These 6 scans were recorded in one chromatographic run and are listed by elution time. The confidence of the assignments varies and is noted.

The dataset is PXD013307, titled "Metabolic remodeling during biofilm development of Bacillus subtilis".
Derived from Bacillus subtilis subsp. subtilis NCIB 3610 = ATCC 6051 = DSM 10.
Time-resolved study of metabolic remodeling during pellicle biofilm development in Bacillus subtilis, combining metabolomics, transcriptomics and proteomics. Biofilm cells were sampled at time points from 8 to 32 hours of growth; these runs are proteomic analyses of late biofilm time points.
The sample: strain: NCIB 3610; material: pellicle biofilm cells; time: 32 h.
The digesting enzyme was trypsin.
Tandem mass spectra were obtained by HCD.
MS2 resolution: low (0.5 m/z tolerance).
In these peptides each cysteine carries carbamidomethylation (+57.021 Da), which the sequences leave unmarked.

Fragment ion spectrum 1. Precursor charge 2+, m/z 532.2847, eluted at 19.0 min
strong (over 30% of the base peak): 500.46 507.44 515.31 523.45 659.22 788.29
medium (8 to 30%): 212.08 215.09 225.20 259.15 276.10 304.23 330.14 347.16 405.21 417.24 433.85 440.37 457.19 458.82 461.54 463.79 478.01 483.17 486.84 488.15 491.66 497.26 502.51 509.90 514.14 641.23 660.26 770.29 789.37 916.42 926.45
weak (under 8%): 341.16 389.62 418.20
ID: not identified
Observed mass: 1062.555 Da

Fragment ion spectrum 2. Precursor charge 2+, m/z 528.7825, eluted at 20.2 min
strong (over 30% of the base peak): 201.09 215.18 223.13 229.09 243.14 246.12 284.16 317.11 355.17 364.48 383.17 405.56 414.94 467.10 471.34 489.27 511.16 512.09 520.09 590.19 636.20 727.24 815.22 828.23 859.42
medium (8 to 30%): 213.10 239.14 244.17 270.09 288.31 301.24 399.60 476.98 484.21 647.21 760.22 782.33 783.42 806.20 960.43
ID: DITHTWKR (75%)
Observed mass: 1055.550 Da
Peak assignments: 201.09 (a2); 229.09 (b2); 414.94 (y6^2); 467.10 (b4); 471.34 (y7^2); 489.27 (y3); 520.09 (p-H2O^2); 590.19 (y4); 727.24 (y5); 828.23 (y6)

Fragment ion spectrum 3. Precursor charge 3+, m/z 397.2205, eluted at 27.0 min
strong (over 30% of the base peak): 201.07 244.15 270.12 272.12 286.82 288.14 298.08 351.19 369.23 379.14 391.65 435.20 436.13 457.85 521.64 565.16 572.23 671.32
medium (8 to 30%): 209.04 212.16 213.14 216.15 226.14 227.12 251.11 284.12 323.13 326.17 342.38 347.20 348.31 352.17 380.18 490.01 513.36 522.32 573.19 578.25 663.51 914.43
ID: FKDQVHFIR (95%)
Mods: none
Protein's organism: Bacillus subtilis
Observed mass: 1188.640 Da
Stretches of unproven order: D3-Q4, I8-R9
Peak assignments: 251.11 (b4-H2O^2); 270.12 (y2-H2O); 286.82 (y4^2); 288.14 (y2); 348.31 (y8^3); 435.20 (y3); 457.85 (y7^2); 521.64 (y8^2); 572.23 (y4); 573.19 (y4 iso1); 671.32 (y5); 914.43 (y7)

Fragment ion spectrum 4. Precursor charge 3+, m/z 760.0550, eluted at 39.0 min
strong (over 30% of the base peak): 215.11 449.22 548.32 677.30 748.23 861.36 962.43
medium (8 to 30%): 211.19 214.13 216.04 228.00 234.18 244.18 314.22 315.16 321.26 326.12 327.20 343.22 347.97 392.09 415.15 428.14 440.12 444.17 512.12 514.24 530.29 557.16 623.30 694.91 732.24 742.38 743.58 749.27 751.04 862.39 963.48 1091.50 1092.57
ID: unidentified
Observed mass: 2277.143 Da

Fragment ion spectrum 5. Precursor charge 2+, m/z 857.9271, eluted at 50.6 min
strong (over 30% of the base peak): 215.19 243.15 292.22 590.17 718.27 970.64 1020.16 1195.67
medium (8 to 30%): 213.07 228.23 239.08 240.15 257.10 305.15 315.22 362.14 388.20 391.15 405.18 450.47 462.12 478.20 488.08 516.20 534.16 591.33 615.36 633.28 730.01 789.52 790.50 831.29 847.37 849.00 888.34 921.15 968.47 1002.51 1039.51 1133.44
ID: QQPDLMNSAIEEALR (90%)
Mods: none
Protein's organism: Bacillus subtilis
Observed mass: 1713.840 Da
Stretches of unproven order: P3-L5, S8-E11, E12-R15
Peak assignments: 239.08 (b2-H2O); 240.15 (b2-NH3); 257.10 (b2); 488.08 (y4); 730.01 (y13^2); 849.00 (p-H2O^2); 888.34 (y8); 968.47 (b9-NH3); 1002.51 (y9); 1133.44 (y10)

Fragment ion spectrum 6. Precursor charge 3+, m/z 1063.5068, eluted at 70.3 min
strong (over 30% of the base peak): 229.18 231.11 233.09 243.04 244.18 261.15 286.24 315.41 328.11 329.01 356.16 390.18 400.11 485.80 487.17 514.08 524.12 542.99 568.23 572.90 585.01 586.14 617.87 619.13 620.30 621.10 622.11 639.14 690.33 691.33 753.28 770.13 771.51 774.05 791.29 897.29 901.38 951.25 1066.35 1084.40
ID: not identified
Observed mass: 3187.499 Da